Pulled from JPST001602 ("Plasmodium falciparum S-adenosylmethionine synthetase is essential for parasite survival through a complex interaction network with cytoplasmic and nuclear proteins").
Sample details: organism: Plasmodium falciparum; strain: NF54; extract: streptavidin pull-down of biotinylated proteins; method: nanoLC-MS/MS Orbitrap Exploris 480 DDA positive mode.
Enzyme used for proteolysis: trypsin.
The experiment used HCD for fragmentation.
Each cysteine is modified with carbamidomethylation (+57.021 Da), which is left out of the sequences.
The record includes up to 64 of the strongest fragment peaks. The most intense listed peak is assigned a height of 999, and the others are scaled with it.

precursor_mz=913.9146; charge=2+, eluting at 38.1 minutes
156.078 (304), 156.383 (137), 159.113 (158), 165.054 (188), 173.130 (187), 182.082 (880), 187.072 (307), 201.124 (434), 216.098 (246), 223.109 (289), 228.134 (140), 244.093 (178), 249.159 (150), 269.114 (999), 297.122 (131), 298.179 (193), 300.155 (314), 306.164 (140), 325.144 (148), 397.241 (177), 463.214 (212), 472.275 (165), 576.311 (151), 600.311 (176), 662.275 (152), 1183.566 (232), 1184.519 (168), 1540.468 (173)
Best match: GEIYLNDNEYSFISY
Match confidence: strong
Calculated mass: 1825.8047 Da
Precursor mass error: +5.5 ppm
Matched intensity: 57%
Cleavages seen: 6 of 14
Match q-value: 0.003
Precursor neutral mass: 1825.815 Da
Specificity: one end was not made by the enzyme
Residues whose order the peaks leave open: G1-E2, N6-I13
Fragment assignments:
* 173.130 = int. IS-CO
* 182.082 = y1
* 187.072 = b2
* 201.124 = int. IS
* 216.098 = int. NE-CO
* 228.134 = int. LN
* 244.093 = int. NE
* 269.114 = y2
* 300.155 = b3
* 463.214 = b4
* 576.311 = b5